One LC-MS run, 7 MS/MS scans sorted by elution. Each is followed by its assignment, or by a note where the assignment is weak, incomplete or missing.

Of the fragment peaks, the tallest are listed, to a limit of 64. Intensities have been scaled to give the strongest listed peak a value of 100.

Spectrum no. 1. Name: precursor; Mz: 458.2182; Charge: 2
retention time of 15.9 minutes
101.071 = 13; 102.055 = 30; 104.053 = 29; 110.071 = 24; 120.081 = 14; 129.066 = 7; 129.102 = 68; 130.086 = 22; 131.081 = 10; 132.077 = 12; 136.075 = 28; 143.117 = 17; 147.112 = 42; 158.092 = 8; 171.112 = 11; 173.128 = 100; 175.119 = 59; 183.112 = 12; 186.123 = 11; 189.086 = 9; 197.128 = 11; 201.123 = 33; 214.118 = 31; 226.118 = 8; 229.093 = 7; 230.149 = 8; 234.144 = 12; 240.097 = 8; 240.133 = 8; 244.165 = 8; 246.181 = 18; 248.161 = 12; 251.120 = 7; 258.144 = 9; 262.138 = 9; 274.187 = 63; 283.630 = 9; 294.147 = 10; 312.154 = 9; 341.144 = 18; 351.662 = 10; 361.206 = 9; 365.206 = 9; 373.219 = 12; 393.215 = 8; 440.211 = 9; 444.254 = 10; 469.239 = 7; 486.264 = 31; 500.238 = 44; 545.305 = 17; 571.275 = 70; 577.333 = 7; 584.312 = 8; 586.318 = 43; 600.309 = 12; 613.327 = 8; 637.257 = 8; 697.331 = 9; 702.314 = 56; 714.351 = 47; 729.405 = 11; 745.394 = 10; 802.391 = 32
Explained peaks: 175.119 is y_1 +R | 500.238 is y_4 +GMH | 571.275 is y_5 +A | 702.314 is y_6 +M | 351.662 is y_6^2 | 214.118 is b_3 +GGV | 158.092 is y_1-17 | 186.123 is a_3 | 104.053 is immonium M | 110.071 is immonium H
Leading candidate: GGVMAGMHR
Conf.: 98%
Specificity: one end was not made by the enzyme

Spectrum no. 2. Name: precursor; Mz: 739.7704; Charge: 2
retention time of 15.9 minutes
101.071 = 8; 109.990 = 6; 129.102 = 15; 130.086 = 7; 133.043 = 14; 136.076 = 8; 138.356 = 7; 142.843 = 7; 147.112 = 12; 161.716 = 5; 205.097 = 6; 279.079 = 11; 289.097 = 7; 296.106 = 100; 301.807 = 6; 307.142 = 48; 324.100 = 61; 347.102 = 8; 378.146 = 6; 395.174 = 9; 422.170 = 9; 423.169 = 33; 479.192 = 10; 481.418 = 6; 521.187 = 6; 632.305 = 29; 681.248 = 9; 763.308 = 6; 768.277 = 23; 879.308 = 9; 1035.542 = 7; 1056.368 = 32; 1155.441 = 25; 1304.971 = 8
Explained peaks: 147.112 is y_1 +K | 307.142 is y_2 +C[Carbamidomethyl] | 422.170 is y_3 +N[Deamidated] | 479.192 is y_4 +G | 681.248 is y_6 +SD | 768.277 is y_7 +S | 1056.368 is y_9 +C[Carbamidomethyl]Q | 1155.441 is y_10 +V | 324.100 is b_2 +C[Carbamidomethyl]Y | 423.169 is b_3 +V | 129.102 is y_1-18 | 130.086 is y_1-17 | 879.308 is y_8-17 | 133.043 is a_1 | 296.106 is a_2 | 395.174 is a_3 | 289.097 is C[Carbamidomethyl]Q internal | 101.071 is immonium Q | 136.076 is immonium Y
Leading candidate: C[Carbamidomethyl]YVC[Carbamidomethyl]QSSDGN[Deamidated]C[Carbamidomethyl]K
Conf.: 99%

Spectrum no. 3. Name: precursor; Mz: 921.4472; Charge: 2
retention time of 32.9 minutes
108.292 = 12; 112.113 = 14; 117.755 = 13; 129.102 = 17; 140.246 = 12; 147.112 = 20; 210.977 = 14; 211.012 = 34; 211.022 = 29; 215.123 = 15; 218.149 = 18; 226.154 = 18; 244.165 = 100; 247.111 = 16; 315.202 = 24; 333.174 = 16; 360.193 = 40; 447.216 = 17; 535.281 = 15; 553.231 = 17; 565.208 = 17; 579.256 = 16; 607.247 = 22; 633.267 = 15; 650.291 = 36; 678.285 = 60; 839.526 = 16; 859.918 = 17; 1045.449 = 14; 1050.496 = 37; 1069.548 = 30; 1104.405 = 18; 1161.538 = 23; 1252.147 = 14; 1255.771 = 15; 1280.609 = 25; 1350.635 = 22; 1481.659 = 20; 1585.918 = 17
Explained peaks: 147.112 is y_1 +K | 218.149 is y_2 +A | 333.174 is y_3 +D | 447.216 is y_4 +N | 1350.635 is y_14 | 247.111 is b_2 +M[Oxidation]V | 360.193 is b_3 +L | 1050.496 is b_10 | 129.102 is y_1-18 | 1161.538 is y_12-17
Leading candidate: M[Oxidation]VLMATQGTTGTSVNDAK picked at isotope +1
Conf.: 90%

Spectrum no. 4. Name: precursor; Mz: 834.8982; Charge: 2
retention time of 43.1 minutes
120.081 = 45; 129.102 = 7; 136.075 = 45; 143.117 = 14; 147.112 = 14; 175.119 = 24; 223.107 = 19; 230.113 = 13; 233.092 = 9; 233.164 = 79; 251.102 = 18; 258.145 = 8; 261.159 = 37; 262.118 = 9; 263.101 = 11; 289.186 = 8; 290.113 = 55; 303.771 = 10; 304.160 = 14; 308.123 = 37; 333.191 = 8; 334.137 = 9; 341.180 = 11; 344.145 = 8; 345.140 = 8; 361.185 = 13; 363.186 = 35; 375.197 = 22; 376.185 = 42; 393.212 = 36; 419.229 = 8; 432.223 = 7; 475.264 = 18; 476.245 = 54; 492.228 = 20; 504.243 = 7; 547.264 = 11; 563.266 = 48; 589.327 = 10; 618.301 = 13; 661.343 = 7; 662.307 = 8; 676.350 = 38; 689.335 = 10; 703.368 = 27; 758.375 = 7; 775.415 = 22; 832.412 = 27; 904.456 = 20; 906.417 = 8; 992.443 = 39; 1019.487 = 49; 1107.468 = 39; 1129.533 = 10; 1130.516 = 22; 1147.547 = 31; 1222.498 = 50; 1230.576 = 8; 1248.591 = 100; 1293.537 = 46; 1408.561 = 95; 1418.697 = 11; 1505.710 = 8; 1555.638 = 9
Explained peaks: 147.112 is y_1 +K | 363.186 is y_3 +SE | 492.228 is y_4 +E | 563.266 is y_5 +A | 676.350 is y_6 +I | 775.415 is y_7 +V | 904.456 is y_8 +E | 1019.487 is y_9 +D | 1147.547 is y_10 +Q | 1248.591 is y_11 +T | 1418.697 is y_13 +GL | 251.102 is b_2 +YS | 308.123 is b_3 +G | 129.102 is y_1-18 | 258.145 is y_2-18 | 1129.533 is y_10-18 | 1130.516 is y_10-17 | 1230.576 is y_11-18 | 233.092 is b_2-18 | 290.113 is b_3-18 | 504.243 is b_5-18 | 223.107 is a_2 | 230.113 is TQ internal | 344.145 is DEV internal | 345.140 is TQD internal | 136.075 is immonium Y
Leading candidate: YSGLTQDEVIAESEK
Conf.: 75%

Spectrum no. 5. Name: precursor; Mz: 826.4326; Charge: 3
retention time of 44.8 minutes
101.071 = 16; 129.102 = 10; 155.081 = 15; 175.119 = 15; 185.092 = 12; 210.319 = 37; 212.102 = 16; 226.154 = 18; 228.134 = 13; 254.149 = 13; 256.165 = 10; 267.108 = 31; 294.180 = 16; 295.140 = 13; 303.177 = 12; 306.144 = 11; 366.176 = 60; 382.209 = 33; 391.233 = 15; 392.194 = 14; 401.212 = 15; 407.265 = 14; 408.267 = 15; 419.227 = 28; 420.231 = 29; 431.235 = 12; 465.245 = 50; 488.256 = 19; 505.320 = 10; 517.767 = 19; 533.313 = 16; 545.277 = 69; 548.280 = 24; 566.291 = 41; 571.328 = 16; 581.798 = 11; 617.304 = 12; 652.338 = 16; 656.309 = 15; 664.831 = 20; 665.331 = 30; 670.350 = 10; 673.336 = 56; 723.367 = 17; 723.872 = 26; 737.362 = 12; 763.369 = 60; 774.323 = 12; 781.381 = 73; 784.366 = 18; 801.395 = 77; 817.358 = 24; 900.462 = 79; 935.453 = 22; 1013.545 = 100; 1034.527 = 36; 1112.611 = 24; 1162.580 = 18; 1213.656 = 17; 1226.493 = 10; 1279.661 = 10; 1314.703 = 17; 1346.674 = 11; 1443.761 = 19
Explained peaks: 175.119 is y_1 +R | 401.212 is y_3 +EP | 571.328 is y_5 +GL | 900.462 is y_8 +ISE | 228.134 is b_2 +IN | 1034.527 is b_9 | 517.767 is b_9^2 | 1162.580 is b_10 +Q | 581.798 is b_10^2 | 617.304 is b_11^2 +A | 101.071 is immonium Q
Leading candidate: INHVINDLDQAALASISEGLEPR picked at isotope +2
Conf.: 45%

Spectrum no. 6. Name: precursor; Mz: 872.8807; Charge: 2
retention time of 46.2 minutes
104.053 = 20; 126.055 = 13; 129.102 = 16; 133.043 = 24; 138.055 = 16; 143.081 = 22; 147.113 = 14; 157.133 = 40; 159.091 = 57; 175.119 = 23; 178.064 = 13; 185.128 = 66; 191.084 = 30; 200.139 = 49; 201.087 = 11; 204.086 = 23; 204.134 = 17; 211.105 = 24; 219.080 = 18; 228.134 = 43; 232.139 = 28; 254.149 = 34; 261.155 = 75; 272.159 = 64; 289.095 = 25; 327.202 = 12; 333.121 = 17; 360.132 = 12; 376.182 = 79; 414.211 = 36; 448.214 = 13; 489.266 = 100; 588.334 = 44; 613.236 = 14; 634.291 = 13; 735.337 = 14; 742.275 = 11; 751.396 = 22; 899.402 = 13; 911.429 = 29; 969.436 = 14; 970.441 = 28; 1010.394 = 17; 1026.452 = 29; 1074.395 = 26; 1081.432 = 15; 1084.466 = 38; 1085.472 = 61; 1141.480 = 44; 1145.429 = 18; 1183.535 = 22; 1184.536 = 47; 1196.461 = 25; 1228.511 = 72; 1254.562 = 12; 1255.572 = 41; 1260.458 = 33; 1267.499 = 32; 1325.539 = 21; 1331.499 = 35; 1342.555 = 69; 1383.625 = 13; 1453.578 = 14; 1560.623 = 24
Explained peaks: 175.119 is y_1 +R | 232.139 is y_2 +G | 448.214 is y_4 +TD | 634.291 is y_5 +W | 735.337 is y_6 +T | 969.436 is y_8 +AY | 1084.466 is y_9 +D | 1183.535 is y_10 +V | 1254.562 is y_11 +A | 201.087 is b_2 +AE | 333.121 is a_3 | 133.043 is immonium C(cam) | 159.091 is immonium W | 970.441 is y_8 isotope | 1085.472 is y_9 isotope | 1184.536 is y_10 isotope | 1255.572 is y_11 isotope
Leading candidate: AEC[Carbamidomethyl]QAVDAYTWTDGR picked at isotope +2
Conf.: 90%

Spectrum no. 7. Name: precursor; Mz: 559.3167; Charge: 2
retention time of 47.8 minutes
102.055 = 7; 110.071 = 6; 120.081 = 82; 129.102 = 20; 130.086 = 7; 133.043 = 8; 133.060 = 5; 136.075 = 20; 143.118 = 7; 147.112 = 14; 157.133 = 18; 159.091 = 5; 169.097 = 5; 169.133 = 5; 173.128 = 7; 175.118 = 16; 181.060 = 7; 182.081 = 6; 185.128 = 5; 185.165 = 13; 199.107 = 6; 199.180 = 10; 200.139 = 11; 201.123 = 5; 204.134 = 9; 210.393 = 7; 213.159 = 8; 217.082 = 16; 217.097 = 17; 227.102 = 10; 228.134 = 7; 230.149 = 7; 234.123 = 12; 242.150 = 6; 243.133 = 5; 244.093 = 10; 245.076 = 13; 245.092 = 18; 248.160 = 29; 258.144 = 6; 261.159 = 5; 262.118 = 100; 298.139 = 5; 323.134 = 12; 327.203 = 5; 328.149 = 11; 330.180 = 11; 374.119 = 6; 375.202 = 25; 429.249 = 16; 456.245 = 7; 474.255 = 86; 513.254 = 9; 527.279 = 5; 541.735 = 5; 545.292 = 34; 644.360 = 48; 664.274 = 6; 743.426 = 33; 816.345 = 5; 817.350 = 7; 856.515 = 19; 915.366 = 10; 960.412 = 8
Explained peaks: 147.112 is y_1 +K | 248.160 is y_2 +T | 474.255 is y_4 +PE | 545.292 is y_5 +A | 644.360 is y_6 +V | 743.426 is y_7 +V | 856.515 is y_8 +L | 262.118 is b_2 +FN | 375.202 is b_3 +L | 129.102 is y_1-18 | 130.086 is y_1-17 | 230.149 is y_2-18 | 456.245 is y_4-18 | 527.279 is y_5-18 | 245.092 is b_2-17 | 234.123 is a_2 | 169.097 is AP internal | 185.165 is LV-28 internal | 199.107 is PE-28 internal | 200.139 is NL-28 internal | 213.159 is LV internal | 227.102 is PE internal | 228.134 is NL internal | 298.139 is APE internal | 327.203 is NLV internal | 328.149 is PET internal | 102.055 is immonium E | 120.081 is immonium F
Leading candidate: FNLVVAPETK
Conf.: 75%

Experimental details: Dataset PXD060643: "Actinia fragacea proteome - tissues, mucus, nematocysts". The sample analysed here came from Actinia fragacea. Recorded for this sample: material: nematocysts; extract: SDT buffer protein extract, trypsin digest. The digest was prepared with trypsin. Instrument used: Q Exactive HF.